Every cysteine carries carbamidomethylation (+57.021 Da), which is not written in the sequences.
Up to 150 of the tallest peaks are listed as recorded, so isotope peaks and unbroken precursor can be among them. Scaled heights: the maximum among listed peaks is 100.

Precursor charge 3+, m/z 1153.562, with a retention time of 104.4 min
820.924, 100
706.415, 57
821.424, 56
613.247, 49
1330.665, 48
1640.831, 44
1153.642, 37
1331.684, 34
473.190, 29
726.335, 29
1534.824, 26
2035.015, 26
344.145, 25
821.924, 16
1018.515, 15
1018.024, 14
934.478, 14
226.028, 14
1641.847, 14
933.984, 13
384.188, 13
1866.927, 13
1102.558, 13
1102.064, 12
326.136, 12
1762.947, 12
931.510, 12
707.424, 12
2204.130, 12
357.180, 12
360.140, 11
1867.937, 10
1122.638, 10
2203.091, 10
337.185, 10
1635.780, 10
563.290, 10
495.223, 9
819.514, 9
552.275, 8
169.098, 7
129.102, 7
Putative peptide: (+42.01)-ATEEGTIEPSAQPAPAPEPPSEEAVAAVVDEISK, 0.60
Measured neutral mass: 3457.664 Da
Peak assignments:
- 129.102: y1-H2O+
- 169.098: PA internal
- 326.136: b3-H2O+
- 337.185: PAPA internal
- 344.145: b3+
- 360.140: TEE internal
- 384.188: PSAQ internal
- 473.190: b4+
- 552.275: PSAQPA internal
- 613.247: b6-H2O+
- 726.335: b7-H2O+
- 820.924: y16++
- 821.424: y16++ 13C
- 821.924: y16++ 13C2
- 931.510: y9+
- 933.984: y18++
- 934.478: y18++ 13C
- 1018.024: y20++
- 1102.064: y22++
- 1102.558: y22++ 13C
- 1640.831: y16+
- 1641.847: y16+ 13C
- 1866.927: y18+
- 1867.937: y18+ 13C
- 2035.015: y20+
- 2203.091: y22+

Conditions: Organism(s): Solanum lycopersicum. Sample conditions: strain: Micro-Tom; material: stamens from 10 mm floral buds. Proteolytic enzyme: trypsin. Instrument | Q Exactive.